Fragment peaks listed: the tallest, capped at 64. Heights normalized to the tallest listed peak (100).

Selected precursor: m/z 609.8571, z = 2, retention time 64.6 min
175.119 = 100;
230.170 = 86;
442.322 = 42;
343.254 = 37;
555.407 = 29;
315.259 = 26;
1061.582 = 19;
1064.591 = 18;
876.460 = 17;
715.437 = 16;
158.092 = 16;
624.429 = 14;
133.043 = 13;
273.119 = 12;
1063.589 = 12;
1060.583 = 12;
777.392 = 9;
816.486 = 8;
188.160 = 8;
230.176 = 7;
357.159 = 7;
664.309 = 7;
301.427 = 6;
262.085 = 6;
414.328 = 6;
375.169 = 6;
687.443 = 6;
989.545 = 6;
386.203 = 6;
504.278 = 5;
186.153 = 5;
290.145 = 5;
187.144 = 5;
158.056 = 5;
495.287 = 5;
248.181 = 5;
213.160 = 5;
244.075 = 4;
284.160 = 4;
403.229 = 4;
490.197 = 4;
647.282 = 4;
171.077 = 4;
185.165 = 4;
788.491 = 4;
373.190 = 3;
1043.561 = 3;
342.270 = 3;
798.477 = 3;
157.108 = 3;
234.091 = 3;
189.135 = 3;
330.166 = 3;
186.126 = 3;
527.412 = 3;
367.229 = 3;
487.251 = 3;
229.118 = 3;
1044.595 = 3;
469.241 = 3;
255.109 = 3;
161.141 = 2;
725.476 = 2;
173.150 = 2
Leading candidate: [TMT6plex]-IVLC[Carbamidomethyl]TLDR (0.99)
Molecular formula: C50[13C]4H96N13[15N]O15S
Precursor error: -0.7 ppm
Explained intensity: 76%
Bond coverage: 7 of 7
Source protein: Apoptosis-inducing factor 3 (Aifm3, Q3TY86)
Position in protein: 222-229
Precursor neutral mass: 1217.700 Da
Residues whose order the peaks leave open: none
Assignments:
175.119 = 100 "y1";
230.170 = 86 "intact tag";
442.322 = 42 "b2";
343.254 = 37 "b1";
555.407 = 29 "b3";
315.259 = 26 "a1";
1061.582 = 19 "?";
1064.591 = 18 "?";
876.460 = 17 "y7";
715.437 = 16 "b4";
158.092 = 16 "y1-NH3";
624.429 = 14 "?";
133.043 = 13 "Imm-C(cam)";
273.119 = 12 "y2-NH3";
1063.589 = 12 "?";
1060.583 = 12 "?";
777.392 = 9 "y6";
816.486 = 8 "b5";
188.160 = 8 "?";
230.176 = 7 "?";
357.159 = 7 "internal LC[Carbamidomethyl]T-H2O";
664.309 = 7 "y5";
301.427 = 6 "?";
262.085 = 6 "internal C[Carbamidomethyl]T";
414.328 = 6 "a2";
375.169 = 6 "internal LC[Carbamidomethyl]T";
687.443 = 6 "a4";
989.545 = 6 "?";
386.203 = 6 "y3-NH3";
504.278 = 5 "y4";
186.153 = 5 "?";
290.145 = 5 "y2";
187.144 = 5 "?";
158.056 = 5 "?";
495.287 = 5 "?";
248.181 = 5 "?";
213.160 = 5 "internal VL";
244.075 = 4 "internal C[Carbamidomethyl]T-H2O";
284.160 = 4 "?";
403.229 = 4 "y3";
490.197 = 4 "internal C[Carbamidomethyl]TLD";
647.282 = 4 "y5-NH3";
171.077 = 4 "?";
185.165 = 4 "internal VL-CO";
788.491 = 4 "a5";
373.190 = 3 "internal VLC[Carbamidomethyl]";
1043.561 = 3 "?";
342.270 = 3 "?";
798.477 = 3 "b5-H2O";
157.108 = 3 "y1-H2O";
234.091 = 3 "internal C[Carbamidomethyl]T-CO";
189.135 = 3 "?";
330.166 = 3 "internal TLD";
186.126 = 3 "?";
527.412 = 3 "a3";
367.229 = 3 "?";
487.251 = 3 "y4-NH3";
229.118 = 3 "internal LD";
1044.595 = 3 "b7";
469.241 = 3 "?";
255.109 = 3 "?";
161.141 = 2 "?";
725.476 = 2 "?";
173.150 = 2 "?"

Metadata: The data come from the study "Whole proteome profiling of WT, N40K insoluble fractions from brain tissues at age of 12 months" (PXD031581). Biological source: Mus musculus. Experimental condition: run type: fraction series; material: hippocampus; time: 12 months of age; extract: RIPA-insoluble fraction (8 M urea, 2% SDS); tmt mix: wild type and N40K transgenic; fraction: 25. The proteins underwent trypsin digestion. Which instrument and fragmentation? Q Exactive HF and HCD.